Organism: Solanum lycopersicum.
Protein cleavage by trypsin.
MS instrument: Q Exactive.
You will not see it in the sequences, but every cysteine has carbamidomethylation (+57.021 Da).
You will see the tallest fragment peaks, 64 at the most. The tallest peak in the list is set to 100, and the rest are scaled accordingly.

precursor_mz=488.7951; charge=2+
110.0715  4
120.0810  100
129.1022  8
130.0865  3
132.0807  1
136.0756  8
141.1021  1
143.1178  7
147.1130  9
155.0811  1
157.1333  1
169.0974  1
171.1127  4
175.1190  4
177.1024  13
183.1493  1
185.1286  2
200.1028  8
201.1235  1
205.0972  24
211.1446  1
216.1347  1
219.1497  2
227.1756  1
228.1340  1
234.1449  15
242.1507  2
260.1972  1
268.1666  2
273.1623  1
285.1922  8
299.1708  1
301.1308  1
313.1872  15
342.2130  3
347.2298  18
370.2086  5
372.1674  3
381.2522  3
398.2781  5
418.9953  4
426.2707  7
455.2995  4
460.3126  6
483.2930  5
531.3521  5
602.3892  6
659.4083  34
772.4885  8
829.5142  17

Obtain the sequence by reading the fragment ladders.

The 2+ precursor at m/z 488.7951 corresponds to a neutral mass of 975.576 Da.

Beginning at water plus a proton (19.018), read the y ions from the C-terminus:
y1 147.1130: +128.0952 = K
y2 234.1449: +87.0319 = S
y3 347.2298: +113.0849 = L/I
y4 460.3126: +113.0828 = L/I
y5 531.3521: +71.0395 = A
y6 602.3892: +71.0371 = A
y7 659.4083: +57.0191 = G
y8 772.4885: +113.0802 = L/I
y9 829.5142: +57.0257 = G
Subtracting the last y ion from MH+: 147.07 = F

The matching peptide is FGLGAAILSK; 975.575 Da is its calculated mass. Telling L from I takes more than these masses.

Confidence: 0.99
Peak identities: Imm-F = 120.0810, y1-H2O = 129.1022, y1-NH3 = 130.0865, internal-GL-CO = 143.1178, y1 = 147.1130, internal-AI-CO = 157.1333, internal-GL = 171.1127, a2 = 177.1024, internal-AI = 185.1286, internal-GAA = 200.1028, internal-LS = 201.1235, b2 = 205.0972, y2-H2O = 216.1347, internal-IL = 227.1756, internal-GLG = 228.1340, y2 = 234.1449, internal-LGA = 242.1507, internal-GLGA = 299.1708, internal-LGAA = 313.1872, y3 = 347.2298, y4 = 460.3126, y5 = 531.3521, y6 = 602.3892, y7 = 659.4083, y8 = 772.4885, y9 = 829.5142